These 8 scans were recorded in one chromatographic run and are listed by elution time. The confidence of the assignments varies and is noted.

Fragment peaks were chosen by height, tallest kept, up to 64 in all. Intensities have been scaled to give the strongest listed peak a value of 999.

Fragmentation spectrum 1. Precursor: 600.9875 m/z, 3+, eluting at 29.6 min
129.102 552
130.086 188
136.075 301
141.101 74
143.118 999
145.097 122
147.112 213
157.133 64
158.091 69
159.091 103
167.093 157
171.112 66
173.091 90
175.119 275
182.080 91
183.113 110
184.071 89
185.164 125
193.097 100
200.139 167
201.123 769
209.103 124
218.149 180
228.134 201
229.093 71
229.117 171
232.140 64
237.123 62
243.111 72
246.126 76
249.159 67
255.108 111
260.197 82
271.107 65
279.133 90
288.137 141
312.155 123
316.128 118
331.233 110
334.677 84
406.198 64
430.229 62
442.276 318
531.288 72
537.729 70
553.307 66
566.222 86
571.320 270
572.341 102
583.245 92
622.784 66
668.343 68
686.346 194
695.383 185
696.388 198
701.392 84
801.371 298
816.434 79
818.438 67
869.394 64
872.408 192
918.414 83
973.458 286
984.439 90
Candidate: [Carbamidomethyl]-LGETYKDHENIIIAK
Certainty: 0.35
Explained peaks: y1 = 147.11, y2 = 218.15, y3 = 331.23, b1 = 171.11, b2 = 228.13, b10^2 = 622.78, y1-H2O = 129.10, y1-NH3 = 130.09, y2-NH3 = 201.12, b8-NH3 = 984.44, a1 = 143.12, a2 = 200.14, immonium Y = 136.08

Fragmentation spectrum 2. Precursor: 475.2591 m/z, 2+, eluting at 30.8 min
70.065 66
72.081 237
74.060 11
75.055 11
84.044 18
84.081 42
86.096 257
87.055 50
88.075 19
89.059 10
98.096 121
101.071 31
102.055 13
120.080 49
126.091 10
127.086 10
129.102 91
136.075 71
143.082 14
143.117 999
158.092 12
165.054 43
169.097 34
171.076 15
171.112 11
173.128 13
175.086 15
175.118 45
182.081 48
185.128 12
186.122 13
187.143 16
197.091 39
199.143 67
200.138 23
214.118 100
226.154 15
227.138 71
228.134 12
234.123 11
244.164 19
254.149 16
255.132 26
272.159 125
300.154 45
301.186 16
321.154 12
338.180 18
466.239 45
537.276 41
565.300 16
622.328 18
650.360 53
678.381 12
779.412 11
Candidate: [Carbamidomethyl]-LELAQYR
Certainty: 0.75
Explained peaks: y1 = 175.12, y2 = 338.18, y3 = 466.24, y4 = 537.28, y5 = 650.36, b1 = 171.11, b2 = 300.15, y1-NH3 = 158.09, y2-NH3 = 321.15, a1 = 143.12, a2 = 272.16, int. LA = 185.13, immonium E-H2O = 84.04, immonium L/I = 86.10, immonium Q = 101.07, immonium E = 102.06, immonium Y = 136.08

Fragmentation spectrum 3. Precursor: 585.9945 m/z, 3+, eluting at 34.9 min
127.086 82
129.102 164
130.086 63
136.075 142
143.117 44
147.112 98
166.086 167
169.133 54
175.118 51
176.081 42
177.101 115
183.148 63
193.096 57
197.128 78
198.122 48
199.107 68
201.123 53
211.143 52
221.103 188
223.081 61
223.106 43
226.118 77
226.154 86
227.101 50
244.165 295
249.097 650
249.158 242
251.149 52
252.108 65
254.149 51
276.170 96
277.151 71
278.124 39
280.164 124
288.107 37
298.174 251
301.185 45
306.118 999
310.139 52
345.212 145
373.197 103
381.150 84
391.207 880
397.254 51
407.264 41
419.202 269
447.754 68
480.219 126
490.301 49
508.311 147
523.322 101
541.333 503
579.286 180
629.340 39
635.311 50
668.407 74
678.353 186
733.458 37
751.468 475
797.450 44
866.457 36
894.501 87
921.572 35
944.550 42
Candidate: [Carbamidomethyl]-GHEVVVIAPEASIHIK
Certainty: 0.35
Next best: GH[Carbamidomethyl]EVVVIAPEASIHIK (confidence 0.05)
These differ only in where the modification sits.
Explained peaks for the leading candidate: y1 = 147.11, y3 = 397.25, y6 = 668.41, y7 = 797.45, y8 = 894.50, y8^2 = 447.75, b2 = 252.11, b3 = 381.15, b4 = 480.22, b5 = 579.29, b6 = 678.35, y1-H2O = 129.10, y1-NH3 = 130.09

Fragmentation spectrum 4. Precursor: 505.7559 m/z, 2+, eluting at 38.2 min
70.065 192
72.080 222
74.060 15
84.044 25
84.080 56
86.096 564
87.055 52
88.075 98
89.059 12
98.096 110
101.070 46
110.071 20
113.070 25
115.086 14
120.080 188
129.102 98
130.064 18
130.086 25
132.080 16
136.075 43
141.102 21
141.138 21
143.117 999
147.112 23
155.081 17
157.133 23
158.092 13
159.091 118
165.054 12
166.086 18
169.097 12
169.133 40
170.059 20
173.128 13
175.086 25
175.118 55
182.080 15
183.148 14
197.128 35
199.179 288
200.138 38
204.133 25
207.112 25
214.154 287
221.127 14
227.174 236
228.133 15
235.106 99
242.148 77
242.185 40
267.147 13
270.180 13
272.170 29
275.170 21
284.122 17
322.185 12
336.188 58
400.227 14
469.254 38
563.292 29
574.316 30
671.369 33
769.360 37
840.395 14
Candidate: [Carbamidomethyl]-LAANDFFR
Certainty: 0.60
Explained peaks: y1 = 175.12, y2 = 322.19, y3 = 469.25, y6 = 769.36, y7 = 840.40, b2 = 242.15, y1-NH3 = 158.09, a1 = 143.12, a2 = 214.15, immonium L/I = 86.10, immonium N = 87.06, immonium F = 120.08

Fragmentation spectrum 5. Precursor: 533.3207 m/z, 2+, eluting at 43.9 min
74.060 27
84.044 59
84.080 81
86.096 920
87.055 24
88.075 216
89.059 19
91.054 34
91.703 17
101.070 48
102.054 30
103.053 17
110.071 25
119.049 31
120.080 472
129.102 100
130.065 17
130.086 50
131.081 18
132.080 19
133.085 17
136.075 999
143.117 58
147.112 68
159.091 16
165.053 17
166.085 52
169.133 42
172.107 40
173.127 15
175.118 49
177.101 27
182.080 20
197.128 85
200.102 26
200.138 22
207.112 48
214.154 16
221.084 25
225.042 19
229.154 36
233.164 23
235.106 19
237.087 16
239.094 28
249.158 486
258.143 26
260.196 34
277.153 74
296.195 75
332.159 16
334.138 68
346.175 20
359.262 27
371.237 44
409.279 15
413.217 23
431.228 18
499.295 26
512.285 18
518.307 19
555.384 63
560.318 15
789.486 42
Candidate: LYSFPVVIK
Certainty: 0.45
Explained peaks: y1 = 147.11, y2 = 260.20, y3 = 359.26, y5 = 555.38, y7 = 789.49, b2 = 277.15, y1-H2O = 129.10, y1-NH3 = 130.09, b3-H2O = 346.18, a2 = 249.16, int. PV-CO = 169.13, int. PV = 197.13, int. SF-CO = 207.11, int. SF = 235.11, int. PVV = 296.20, int. SFP = 332.16, int. PVVI = 409.28, int. SFPV = 431.23, immonium K-NH3 = 84.08, immonium L/I = 86.10, immonium F = 120.08, immonium Y = 136.08

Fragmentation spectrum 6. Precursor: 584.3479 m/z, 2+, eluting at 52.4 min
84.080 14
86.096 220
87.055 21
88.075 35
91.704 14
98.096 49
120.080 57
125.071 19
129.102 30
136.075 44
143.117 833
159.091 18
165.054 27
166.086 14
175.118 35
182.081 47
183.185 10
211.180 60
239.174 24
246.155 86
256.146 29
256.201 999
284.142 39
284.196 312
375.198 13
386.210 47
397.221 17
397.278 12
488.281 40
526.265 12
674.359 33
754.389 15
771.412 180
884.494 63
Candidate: [Carbamidomethyl]-LLLPWLEAR
Certainty: 0.70
Explained peaks: y1 = 175.12, y2 = 246.16, y3 = 375.20, y4 = 488.28, y5 = 674.36, y6 = 771.41, y6^2 = 386.21, y7 = 884.49, b2 = 284.20, b3 = 397.28, y6-NH3 = 754.39, a1 = 143.12, a2 = 256.20, int. LPW = 397.22, int. PWLE = 526.27, immonium L/I = 86.10, immonium W = 159.09

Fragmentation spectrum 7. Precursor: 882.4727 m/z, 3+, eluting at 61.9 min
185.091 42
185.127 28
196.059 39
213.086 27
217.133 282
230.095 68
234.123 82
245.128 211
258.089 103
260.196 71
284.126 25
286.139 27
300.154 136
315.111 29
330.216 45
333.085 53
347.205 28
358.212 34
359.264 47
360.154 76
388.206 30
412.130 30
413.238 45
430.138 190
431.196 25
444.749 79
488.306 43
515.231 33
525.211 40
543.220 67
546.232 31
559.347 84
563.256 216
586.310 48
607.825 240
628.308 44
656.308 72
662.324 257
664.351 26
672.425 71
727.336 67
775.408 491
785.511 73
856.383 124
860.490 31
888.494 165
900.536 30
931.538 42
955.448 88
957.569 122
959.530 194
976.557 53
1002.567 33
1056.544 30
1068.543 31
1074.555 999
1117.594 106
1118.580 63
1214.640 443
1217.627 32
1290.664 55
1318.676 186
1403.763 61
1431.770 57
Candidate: [Carbamidomethyl]-SRFDVILADPFIPC[Carbamidomethyl]GDLLAEVLK
Certainty: 0.70
Explained peaks: y2 = 260.20, y3 = 359.26, y4 = 488.31, y5 = 559.35, y6 = 672.43, y7 = 785.51, y8 = 900.54, y9 = 957.57, y10 = 1117.59, y11 = 1214.64, y11^2 = 607.83, b4 = 563.26, b5 = 662.32, b6 = 775.41, b6^2 = 388.21, b7 = 888.49, b7^2 = 444.75, b8 = 959.53, b9 = 1074.56, b10^2 = 586.31, b11 = 1318.68, b12 = 1431.77, b4-NH3 = 546.23, b9-H2O = 1056.54, a8 = 931.54, a12 = 1403.76, int. DP-CO = 185.09, int. LA = 185.13, int. DP = 213.09, int. PF-CO = 217.13, int. PC[Carbamidomethyl]-CO = 230.10, int. PF = 245.13, int. PC[Carbamidomethyl] = 258.09, int. ADP = 284.13, int. GDL = 286.14, int. LAD = 300.15, int. PC[Carbamidomethyl]G = 315.11, int. C[Carbamidomethyl]GD = 333.09, int. PFI = 358.21, int. DPF = 360.15, int. ILAD = 413.24, int. PC[Carbamidomethyl]GD = 430.14, int. PC[Carbamidomethyl]GDL = 543.22, int. PC[Carbamidomethyl]GDLL = 656.31

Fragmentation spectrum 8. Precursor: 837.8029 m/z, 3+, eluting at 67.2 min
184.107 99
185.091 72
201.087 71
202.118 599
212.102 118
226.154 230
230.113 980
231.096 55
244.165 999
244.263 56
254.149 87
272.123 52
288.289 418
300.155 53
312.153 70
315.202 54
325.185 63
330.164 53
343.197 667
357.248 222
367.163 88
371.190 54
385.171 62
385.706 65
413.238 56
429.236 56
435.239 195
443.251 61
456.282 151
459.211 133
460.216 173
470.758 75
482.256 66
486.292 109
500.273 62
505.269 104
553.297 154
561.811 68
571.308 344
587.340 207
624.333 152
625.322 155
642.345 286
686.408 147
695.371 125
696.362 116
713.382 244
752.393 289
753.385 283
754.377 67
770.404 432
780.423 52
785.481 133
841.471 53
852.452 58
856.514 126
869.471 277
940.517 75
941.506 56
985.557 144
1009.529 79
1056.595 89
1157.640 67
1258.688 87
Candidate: [Carbamidomethyl]-TALLDAAGVASLLTTAEAVVTEIPK
Certainty: 0.70
Explained peaks: y2 = 244.17, y3 = 357.25, y4 = 486.29, y5 = 587.34, y6 = 686.41, y7 = 785.48, y8 = 856.51, y9 = 985.56, y10 = 1056.60, y11 = 1157.64, y12 = 1258.69, b2 = 230.11, b3 = 343.20, b4 = 456.28, b5 = 571.31, b6 = 642.35, b7 = 713.38, b8 = 770.40, b9 = 869.47, b10 = 940.52, y2-H2O = 226.15, b2-H2O = 212.10, b3-H2O = 325.19, b5-H2O = 553.30, b6-H2O = 624.33, b7-H2O = 695.37, b8-H2O = 752.39, b11-H2O = 1009.53, a2 = 202.12, a3 = 315.20, int. AE = 201.09, int. TE = 231.10, int. AEA = 272.12, int. LDA = 300.16, int. VTE-H2O = 312.15, int. VTE = 330.16, int. LDAA = 371.19, int. ALLD = 413.24, int. VVTE = 429.24, int. VTEI = 443.25

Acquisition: Experimental condition: genotype: wild type. Cleaved with trypsin. Fragmentation: HCD.